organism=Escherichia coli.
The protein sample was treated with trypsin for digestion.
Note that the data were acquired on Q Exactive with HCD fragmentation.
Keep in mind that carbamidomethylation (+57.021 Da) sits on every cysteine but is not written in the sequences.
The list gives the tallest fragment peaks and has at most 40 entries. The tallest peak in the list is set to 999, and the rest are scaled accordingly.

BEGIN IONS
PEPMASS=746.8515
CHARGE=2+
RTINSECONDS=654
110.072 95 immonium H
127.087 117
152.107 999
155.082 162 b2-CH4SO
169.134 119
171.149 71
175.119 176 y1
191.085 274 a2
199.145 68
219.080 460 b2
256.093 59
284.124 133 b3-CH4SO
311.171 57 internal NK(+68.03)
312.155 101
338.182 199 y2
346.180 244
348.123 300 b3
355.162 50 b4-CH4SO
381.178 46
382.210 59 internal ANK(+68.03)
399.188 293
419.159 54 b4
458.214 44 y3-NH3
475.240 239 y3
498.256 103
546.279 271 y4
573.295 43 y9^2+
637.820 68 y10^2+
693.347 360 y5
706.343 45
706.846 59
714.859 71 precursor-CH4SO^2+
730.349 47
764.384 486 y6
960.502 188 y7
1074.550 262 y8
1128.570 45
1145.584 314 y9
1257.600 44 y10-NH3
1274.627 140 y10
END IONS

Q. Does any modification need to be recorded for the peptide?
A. Yes. Present: oxidation on M1 and crotonylation on K6.

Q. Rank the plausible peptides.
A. {"M(+15.99)AEANK(+68.03)AFAHYR": "very high"}

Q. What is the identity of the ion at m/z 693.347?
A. m/z 693.347 is identified as y5, representing the last 5 residues (FAHYR), charge 1+.